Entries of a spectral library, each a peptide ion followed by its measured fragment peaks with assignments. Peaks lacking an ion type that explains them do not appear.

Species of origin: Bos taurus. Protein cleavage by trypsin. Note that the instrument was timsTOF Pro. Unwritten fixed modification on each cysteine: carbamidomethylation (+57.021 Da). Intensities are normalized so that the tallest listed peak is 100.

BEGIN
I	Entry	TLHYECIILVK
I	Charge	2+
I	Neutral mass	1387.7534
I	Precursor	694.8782
mz & Int. & annotation \\
352.197 & 13 & b3 \\
359.265 & 12 & y3 \\
459.214 & 8 & b7^2 \\
472.346 & 8 & y4 \\
515.260 & 13 & b4 \\
644.294 & 20 & b5 \\
685.872 & 8 & precursor-18^2 \\
745.453 & 22 & y6 \\
804.329 & 21 & b6 \\
874.498 & 19 & y7 \\
917.415 & 53 & b7 \\
1012.483 & 15 & b8-18 \\
1030.491 & 24 & b8 \\
1037.557 & 27 & y8 \\
1143.571 & 26 & b9 \\
1174.622 & 100 & y9 \\
1388.753 & 100 & precursor \\
END
Chance of being right: 0.99

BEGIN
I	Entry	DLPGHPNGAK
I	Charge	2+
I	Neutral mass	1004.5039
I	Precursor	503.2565
mz & Int. & annotation \\
292.141 & 17 & int PGH \\
308.161 & 8 & b3-18 \\
469.240 & 6 & y5-17 \\
486.265 & 71 & y5 \\
520.258 & 16 & b5 \\
560.257 & 16 & int PGHPNG \\
623.334 & 20 & y6 \\
680.344 & 49 & y7 \\
760.361 & 8 & y8-17 \\
777.396 & 100 & y8 \\
890.469 & 8 & y9 \\
END
Chance of being right: 0.99

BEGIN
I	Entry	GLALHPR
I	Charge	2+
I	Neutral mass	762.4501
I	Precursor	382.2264
mz & Int. & annotation \\
255.144 & 9 & y2-17 \\
272.171 & 52 & y2 \\
409.230 & 32 & y3 \\
505.292 & 8 & y4-17 \\
522.309 & 58 & y4 \\
593.346 & 100 & y5 \\
END
Chance of being right: 0.90

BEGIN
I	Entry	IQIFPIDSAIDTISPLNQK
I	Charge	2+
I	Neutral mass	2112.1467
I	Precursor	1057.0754
mz & Int. & annotation \\
242.145 & 5 & b2 \\
355.232 & 14 & b3 \\
473.235 & 5 & int FPID \\
474.303 & 7 & a4 \\
502.298 & 17 & b4 \\
599.342 & 9 & y5 \\
600.336 & 6 & y11^2 \\
686.378 & 34 & y6 \\
799.460 & 10 & y7 \\
927.496 & 5 & y17-18^2 \\
985.548 & 4 & b9 \\
1015.521 & 6 & y9 \\
1048.558 & 11 & precursor-17^2 \\
1098.621 & 4 & b10 \\
1128.628 & 4 & y10 \\
1611.843 & 42 & b15 \\
2113.135 & 100 & precursor \\
END
Chance of being right: 0.99

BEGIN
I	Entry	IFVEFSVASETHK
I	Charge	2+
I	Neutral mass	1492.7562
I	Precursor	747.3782
mz & Int. & annotation \\
233.163 & 35 & a2 \\
261.160 & 16 & b2 \\
376.184 & 30 & int FVE \\
385.215 & 21 & y3 \\
463.214 & 17 & int VEFS \\
471.249 & 11 & b4-18 \\
489.267 & 34 & b4 \\
514.258 & 28 & y4 \\
558.765 & 10 & y10-18^2 \\
567.769 & 10 & y10^2 \\
601.290 & 57 & y5 \\
608.341 & 17 & a5 \\
617.312 & 15 & y11^2 \\
636.337 & 10 & b5 \\
672.321 & 63 & y6 \\
771.392 & 68 & y7 \\
858.423 & 100 & y8 \\
962.484 & 9 & b9-18 \\
1005.494 & 92 & y9 \\
1116.516 & 8 & y10-18 \\
1134.534 & 52 & y10 \\
1233.602 & 78 & y11 \\
END
Chance of being right: 0.99